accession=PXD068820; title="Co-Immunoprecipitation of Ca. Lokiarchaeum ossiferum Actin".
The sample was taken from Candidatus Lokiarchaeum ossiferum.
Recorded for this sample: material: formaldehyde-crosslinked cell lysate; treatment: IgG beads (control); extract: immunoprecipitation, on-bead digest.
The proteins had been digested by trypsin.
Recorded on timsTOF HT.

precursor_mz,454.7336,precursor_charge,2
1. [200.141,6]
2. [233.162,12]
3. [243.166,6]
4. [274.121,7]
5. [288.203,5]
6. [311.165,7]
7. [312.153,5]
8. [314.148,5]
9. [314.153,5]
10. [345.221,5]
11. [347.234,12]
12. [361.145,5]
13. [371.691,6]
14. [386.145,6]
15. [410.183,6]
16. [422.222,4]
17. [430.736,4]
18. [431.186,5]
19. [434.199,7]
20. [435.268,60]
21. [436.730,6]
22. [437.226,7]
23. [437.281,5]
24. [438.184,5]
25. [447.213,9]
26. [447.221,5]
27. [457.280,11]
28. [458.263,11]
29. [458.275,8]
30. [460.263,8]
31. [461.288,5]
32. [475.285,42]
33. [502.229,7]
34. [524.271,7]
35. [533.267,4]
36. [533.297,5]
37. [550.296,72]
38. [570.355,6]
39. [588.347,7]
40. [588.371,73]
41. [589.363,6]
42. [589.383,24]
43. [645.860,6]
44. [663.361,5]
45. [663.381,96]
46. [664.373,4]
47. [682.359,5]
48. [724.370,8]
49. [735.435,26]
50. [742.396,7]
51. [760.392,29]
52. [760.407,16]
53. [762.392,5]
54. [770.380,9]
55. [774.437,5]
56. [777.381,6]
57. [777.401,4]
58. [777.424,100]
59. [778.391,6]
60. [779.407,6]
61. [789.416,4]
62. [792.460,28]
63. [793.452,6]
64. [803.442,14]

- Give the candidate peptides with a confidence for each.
  MNLDFLR
Confidence: almost certain

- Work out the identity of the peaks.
  288.203 -> y2; 435.268 -> y3; 533.267 -> y4-NH3; 550.296 -> y4; 663.381 -> y5; 760.392 -> y6-NH3; 777.424 -> y6

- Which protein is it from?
  Transcription regulator TrmB N-terminal domain-containing protein (NEF87_003778, A0ABY6HVX3), residues 164 to 170.